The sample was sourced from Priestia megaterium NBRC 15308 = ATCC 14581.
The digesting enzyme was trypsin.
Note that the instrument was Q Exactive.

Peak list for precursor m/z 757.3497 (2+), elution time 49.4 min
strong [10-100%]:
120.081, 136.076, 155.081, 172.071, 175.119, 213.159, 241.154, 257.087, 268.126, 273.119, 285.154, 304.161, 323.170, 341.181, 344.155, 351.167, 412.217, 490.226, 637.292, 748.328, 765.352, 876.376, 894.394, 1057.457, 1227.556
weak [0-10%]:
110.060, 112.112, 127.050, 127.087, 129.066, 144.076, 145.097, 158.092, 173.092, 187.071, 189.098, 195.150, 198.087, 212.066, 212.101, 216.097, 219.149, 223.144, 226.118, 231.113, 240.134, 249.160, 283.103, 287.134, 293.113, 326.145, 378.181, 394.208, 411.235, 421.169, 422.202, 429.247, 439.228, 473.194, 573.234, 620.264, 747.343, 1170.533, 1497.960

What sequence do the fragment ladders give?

A precursor at m/z 757.3497 with charge 2+ means a neutral mass of 1512.685 Da.

y series (read from the C-terminus; start 19.018, water plus a proton):
y1 175.119: +156.101 = R
y2 304.161: +129.042 = E
y? 490.226: +186.065 = possibly W, or A + D, or E + G
y? 637.292: +147.066 = F
y? 765.352: +128.060 = Q
y? 894.394: +129.042 = E
y? 1057.457: +163.063 = Y
y? 1170.533: +113.076 = L/I
y? 1227.556: +57.023 = G
The gap from the last y ion to the whole peptide (MH+) is 286.14, which corresponds to a gap that this step does not resolve

b ladder, starting at 1.007 for a proton, read from the N-terminus:
b2 173.092: +172.085 = possibly A + T
b3 287.134: +114.042 = N
b4 344.155: +57.021 = G

Sequence with mass gaps: <gap 172.085>NGLYEQF<gap 186.065>ER. Leu and Ile weigh the same, so both are written L.

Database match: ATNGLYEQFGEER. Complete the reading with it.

The gap of 172.085 is AT, calculated 172.085.
The gap of 186.065 is GE, calculated 186.064.
The peptide's calculated mass is 1512.684 Da.

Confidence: 99%
Peak labels: 1057.457 [y8], 304.161 [y2], 894.394 [y7], 175.119 [y1], 637.292 [y5], 136.076 [immonium Y], 765.352 [y6], 120.081 [immonium F], 285.154 [internal-NGL], 490.226 [y4], 172.071 [internal-NG], 876.376 [y7-18], 748.328 [y6-17], 1227.556 [y10], 273.119 [internal-TNG], 344.155 [b4], 155.081 [b2-18], 173.092 [b2], 747.343 [y6-18], 1170.533 [y9], 216.097 [internal-TN], 158.092 [y1-17], 145.097 [a2], 187.071 [internal-GE], 293.113 [internal-YE], 144.076 [internal-NG-28], 287.134 [b3], 473.194 [y4-17], 198.087 [internal-TN-18], 326.145 [b4-18], 421.169 [internal-YEQ], 439.228 [b5-18], 620.264 [y5-17]